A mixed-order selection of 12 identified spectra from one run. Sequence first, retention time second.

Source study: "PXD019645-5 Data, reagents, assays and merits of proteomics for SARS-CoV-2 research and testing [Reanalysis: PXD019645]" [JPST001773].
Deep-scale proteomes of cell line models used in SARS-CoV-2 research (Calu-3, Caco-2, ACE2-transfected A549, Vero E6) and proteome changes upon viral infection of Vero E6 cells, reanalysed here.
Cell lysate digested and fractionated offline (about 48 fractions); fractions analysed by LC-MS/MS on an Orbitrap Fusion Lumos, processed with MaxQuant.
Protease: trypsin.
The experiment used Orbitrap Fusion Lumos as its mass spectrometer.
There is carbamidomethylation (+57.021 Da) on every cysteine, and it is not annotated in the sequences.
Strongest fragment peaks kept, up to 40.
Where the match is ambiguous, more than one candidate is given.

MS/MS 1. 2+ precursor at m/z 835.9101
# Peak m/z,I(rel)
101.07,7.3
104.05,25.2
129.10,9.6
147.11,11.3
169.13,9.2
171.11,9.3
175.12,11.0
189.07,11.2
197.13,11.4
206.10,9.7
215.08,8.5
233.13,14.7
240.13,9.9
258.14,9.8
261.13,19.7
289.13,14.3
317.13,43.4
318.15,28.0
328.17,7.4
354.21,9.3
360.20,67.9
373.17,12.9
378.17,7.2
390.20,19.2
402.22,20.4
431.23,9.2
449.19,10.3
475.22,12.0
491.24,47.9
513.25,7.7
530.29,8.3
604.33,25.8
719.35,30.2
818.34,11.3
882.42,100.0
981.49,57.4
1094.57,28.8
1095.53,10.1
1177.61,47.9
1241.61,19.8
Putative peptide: GAMGIM[Oxidation]LVYDITNEK
Probability: 0.99
Annotation:
101.07: a2
104.05: imm(M)
129.10: y1-18
147.11: y1
171.11: int(GI)
189.07: int(MG)
233.13: int(IM[Oxidation]-28)
258.14: y2-18
261.13: int(IM[Oxidation])
289.13: a4
317.13: b4
318.15: int(GIM[Oxidation])
360.20: int(M[Oxidation]LV)
373.17: y3-17
378.17: int(VYD)
390.20: y3
431.23: int(GIM[Oxidation]L)
449.19: int(MGIM[Oxidation])
491.24: y4
513.25: b6-64
604.33: y5
719.35: y6
882.42: y7
981.49: y8
1094.57: y9
1177.61: y10-64
1241.61: y10
Retention time: 14.1 min

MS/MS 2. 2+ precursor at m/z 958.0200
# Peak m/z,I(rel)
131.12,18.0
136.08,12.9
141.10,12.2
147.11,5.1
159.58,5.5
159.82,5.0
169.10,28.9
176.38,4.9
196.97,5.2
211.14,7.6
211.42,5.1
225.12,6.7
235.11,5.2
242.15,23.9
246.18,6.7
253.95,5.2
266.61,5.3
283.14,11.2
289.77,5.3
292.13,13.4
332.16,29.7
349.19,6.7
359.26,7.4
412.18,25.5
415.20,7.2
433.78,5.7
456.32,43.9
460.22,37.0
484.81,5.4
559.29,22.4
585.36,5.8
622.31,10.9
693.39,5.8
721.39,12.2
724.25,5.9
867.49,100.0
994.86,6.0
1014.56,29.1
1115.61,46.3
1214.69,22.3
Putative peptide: LQPAYQVTFPGQEPIVK
Probability: 0.99
Annotation:
136.08: imm(Y)
141.10: int(PA-28)
147.11: y1
169.10: int(PA)
211.14: int(PI)
225.12: b2-17
235.11: int(AY)
242.15: b2
246.18: y2
283.14: int(PGQ)
292.13: int(YQ)
332.16: int(PAY)
359.26: y3
412.18: int(PGQE)
456.32: y4
460.22: int(QPAY)
559.29: int(PAYQV)
585.36: y5
622.31: int(PGQEPI)
867.49: y8
1014.56: y9
1115.61: y10
Retention time: 12.4 min

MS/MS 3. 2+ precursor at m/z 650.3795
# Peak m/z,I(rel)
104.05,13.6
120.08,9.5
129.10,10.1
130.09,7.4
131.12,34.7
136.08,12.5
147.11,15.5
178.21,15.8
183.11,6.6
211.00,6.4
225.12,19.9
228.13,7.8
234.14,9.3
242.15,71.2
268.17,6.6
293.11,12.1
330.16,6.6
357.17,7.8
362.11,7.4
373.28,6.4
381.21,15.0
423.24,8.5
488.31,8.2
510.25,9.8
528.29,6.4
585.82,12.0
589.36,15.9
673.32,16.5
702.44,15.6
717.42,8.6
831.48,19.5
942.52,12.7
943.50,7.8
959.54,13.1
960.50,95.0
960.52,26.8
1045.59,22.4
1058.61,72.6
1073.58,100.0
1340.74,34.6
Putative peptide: LQVQELTDLLK
Probability: 0.99
Annotation:
129.10: y1-18
130.09: y1-17
147.11: y1
225.12: b2-17
242.15: b2
330.16: int(LTD)
357.17: int(VQE)
373.28: y3
488.31: y4
589.36: y5
702.44: y6
831.48: y7
942.52: y8-17
959.54: y8
1058.61: y9
Retention time: 14.6 min

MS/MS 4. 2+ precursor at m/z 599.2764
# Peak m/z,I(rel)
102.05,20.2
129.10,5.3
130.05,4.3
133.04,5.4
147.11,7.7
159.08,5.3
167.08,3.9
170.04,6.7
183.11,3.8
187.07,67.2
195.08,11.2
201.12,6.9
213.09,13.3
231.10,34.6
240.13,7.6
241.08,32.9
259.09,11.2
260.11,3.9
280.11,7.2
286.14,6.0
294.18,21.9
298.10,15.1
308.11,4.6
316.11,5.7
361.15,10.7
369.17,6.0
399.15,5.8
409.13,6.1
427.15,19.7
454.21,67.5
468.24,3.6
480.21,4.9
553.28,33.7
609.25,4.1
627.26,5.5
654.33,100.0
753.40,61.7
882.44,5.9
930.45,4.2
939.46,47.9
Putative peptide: EEGEVTVCFK
Probability: 0.99
Annotation:
102.05: a1
129.10: y1-18
133.04: imm(C(cam))
147.11: y1
159.08: int(EG-28)
183.11: int(VT-18)
187.07: int(EG)
201.12: int(VT)
231.10: a2
241.08: b2-18
259.09: b2
260.11: int(VC)
286.14: int(GEV)
294.18: y2
298.10: b3-18
308.11: int(CF)
316.11: b3
361.15: int(TVC)
427.15: b4-18
454.21: y3
553.28: y4
627.26: b6-18
654.33: y5
753.40: y6
882.44: y7
939.46: y8
Retention time: 8.3 min

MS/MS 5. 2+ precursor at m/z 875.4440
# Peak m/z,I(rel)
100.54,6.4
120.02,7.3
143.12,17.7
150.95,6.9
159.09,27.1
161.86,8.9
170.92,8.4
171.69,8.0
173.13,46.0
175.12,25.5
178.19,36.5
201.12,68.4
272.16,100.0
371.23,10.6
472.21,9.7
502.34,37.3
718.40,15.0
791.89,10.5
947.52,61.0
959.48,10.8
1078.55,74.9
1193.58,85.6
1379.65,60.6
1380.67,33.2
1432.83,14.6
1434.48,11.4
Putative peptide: SIAVWDMASATDITLR
Probability: 0.99
Annotation:
159.09: imm(W)
173.13: a2
175.12: y1
201.12: b2
272.16: b3
371.23: b4
472.21: int(AVWD)
502.34: y4
718.40: y6
947.52: y9
1078.55: y10
1193.58: y11
1379.65: y12
Retention time: 15.3 min

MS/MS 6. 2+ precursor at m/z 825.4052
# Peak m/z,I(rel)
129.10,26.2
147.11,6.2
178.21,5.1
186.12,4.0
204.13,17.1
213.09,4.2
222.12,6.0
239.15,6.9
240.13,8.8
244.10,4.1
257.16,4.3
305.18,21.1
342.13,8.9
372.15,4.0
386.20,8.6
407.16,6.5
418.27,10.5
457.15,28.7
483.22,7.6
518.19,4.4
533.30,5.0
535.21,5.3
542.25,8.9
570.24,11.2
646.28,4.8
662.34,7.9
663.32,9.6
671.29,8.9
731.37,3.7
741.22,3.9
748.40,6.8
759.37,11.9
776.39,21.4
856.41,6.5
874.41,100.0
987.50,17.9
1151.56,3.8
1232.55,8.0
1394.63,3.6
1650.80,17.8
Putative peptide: KQENYIPDEDLTGK
Probability: 0.99
Annotation:
129.10: y1-18
147.11: y1
186.12: y2-18
204.13: y2
213.09: int(PD)
239.15: b2-18
240.13: b2-17
244.10: int(EN)
257.16: b2
305.18: y3
342.13: int(PDE)
372.15: int(QEN)
386.20: b3
407.16: int(ENY)
418.27: y4
457.15: int(PDED)
483.22: b4-17
533.30: y5
535.21: int(QENY)
570.24: int(PDEDL)
646.28: b5-17
662.34: y6
663.32: b5
671.29: int(PDEDLT)
748.40: a6
759.37: b6-17
776.39: b6
874.41: y8
987.50: y9
1232.55: b10
Retention time: 7.5 min

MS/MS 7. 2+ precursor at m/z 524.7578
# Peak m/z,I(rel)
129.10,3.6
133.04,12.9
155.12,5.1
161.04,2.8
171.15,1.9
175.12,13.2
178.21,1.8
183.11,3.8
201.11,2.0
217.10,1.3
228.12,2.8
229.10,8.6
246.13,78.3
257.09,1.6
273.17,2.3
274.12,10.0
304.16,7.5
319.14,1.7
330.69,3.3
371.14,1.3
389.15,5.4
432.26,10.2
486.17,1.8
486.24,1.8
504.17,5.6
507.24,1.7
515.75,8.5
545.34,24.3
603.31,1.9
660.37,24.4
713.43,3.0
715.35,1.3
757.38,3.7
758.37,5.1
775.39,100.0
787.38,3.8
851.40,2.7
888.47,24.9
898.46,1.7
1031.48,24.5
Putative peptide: CLDDLKER
Probability: 0.99
Annotation:
133.04: a1
175.12: y1
246.13: a2
273.17: y4^2
274.12: b2
304.16: y2
330.69: y5^2
371.14: b3-18
389.15: b3
432.26: y3
486.17: b4-18
504.17: b4
515.75: precursor-18^2
545.34: y4
660.37: y5
757.38: y6-18
758.37: y6-17
775.39: y6
888.47: y7
Retention time: 4.5 min

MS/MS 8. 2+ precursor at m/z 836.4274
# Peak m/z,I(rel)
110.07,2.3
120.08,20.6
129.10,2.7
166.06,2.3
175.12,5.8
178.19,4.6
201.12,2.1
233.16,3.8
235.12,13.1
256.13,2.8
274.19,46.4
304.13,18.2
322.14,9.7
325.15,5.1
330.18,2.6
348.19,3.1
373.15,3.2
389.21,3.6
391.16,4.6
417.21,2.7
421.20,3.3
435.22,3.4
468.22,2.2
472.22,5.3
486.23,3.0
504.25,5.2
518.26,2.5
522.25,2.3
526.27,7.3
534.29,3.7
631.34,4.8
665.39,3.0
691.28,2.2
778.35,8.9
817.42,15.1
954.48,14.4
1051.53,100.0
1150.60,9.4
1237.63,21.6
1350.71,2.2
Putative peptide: SSFLSVPHWIEDVR
Probability: 0.99
Annotation:
110.07: imm(H)
120.08: imm(F)
175.12: y1
201.12: int(LS)
235.12: int(PH)
274.19: y2
304.13: b3-18
322.14: b3
348.19: int(SFL)
389.21: y3
417.21: b4-18
421.20: int(PHW)
435.22: b4
504.25: b5-18
518.26: y4
522.25: b5
526.27: y8^2
631.34: y5
778.35: int(PHWIED)
817.42: y6
954.48: y7
1051.53: y8
1150.60: y9
1237.63: y10
1350.71: y11
Retention time: 13.3 min

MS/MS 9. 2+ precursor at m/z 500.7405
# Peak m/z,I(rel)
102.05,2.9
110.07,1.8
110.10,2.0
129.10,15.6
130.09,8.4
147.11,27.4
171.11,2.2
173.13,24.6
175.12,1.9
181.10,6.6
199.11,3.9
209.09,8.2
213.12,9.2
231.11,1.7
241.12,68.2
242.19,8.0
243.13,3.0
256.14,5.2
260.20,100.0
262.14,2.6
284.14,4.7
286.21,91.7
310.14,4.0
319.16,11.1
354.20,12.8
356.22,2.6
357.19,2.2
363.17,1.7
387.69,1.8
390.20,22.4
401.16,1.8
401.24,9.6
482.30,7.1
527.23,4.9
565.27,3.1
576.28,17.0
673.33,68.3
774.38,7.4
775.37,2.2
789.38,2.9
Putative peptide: EPTPWAGDK
Probability: 0.99
Annotation:
102.05: a1
129.10: y1-18
130.09: y1-17
147.11: y1
199.11: a2
209.09: b2-18
262.14: y2
310.14: b3-18
319.16: y3
387.69: y7^2
390.20: y4
527.23: int(PWAGD)
576.28: y5
673.33: y6
774.38: y7
Retention time: 6.4 min

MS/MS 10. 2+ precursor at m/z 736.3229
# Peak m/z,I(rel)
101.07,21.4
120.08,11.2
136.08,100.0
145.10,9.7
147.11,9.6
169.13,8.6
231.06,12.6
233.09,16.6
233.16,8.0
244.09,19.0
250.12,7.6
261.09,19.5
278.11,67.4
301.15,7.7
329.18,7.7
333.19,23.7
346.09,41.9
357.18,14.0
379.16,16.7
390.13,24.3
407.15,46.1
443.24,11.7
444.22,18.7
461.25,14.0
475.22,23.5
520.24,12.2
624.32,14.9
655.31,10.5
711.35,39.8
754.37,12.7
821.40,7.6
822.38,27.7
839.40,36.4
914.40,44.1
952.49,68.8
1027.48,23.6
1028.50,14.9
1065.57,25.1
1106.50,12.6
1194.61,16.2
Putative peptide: DDDVLCVTEYSR
Probability: 0.99
Annotation:
136.08: imm(Y)
231.06: b2
346.09: b3
655.31: y5
754.37: y6
914.40: y7
1027.48: y8
Retention time: 11.2 min

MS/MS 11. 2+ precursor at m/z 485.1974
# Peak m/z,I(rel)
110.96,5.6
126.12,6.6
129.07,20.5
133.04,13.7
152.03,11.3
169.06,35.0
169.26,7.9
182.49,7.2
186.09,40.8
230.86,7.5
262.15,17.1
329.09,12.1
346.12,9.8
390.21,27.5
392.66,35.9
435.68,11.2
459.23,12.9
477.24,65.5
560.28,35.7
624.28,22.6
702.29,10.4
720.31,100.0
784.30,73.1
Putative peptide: GQCM[Oxidation]SGASR
Probability: 0.99
Annotation:
129.07: int(GA)
133.04: imm(C(cam))
169.06: b2-17
186.09: b2
262.15: y2
329.09: b3-17
346.12: b3
390.21: y4
392.66: y7^2
459.23: y5-18
477.24: y5
560.28: y6-64
624.28: y6
720.31: y7-64
784.30: y7
Retention time: 2.2 min

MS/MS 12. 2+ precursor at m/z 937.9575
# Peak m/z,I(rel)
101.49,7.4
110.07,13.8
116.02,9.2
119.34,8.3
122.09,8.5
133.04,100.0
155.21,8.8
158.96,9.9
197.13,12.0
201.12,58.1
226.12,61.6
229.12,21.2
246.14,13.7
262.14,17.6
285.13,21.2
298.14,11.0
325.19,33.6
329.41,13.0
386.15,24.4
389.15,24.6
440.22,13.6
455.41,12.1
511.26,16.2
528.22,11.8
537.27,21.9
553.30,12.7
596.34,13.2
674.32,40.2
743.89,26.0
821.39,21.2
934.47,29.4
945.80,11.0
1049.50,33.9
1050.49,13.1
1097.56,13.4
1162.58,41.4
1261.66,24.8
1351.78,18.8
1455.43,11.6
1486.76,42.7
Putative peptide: DICPQVLDLFHFQDK
Probability: 0.99
Annotation:
110.07: imm(H)
133.04: imm(C(cam))
201.12: a2
226.12: int(PQ)
229.12: b2
262.14: y2
285.13: int(FH)
325.19: int(PQV)
386.15: int(CPQ)
389.15: b3
528.22: int(HFQD)
537.27: y4
553.30: int(PQVLD)
674.32: y5
743.89: y12^2
821.39: y6
934.47: y7
1049.50: y8
1162.58: y9
1261.66: y10
1486.76: y12
Retention time: 15.8 min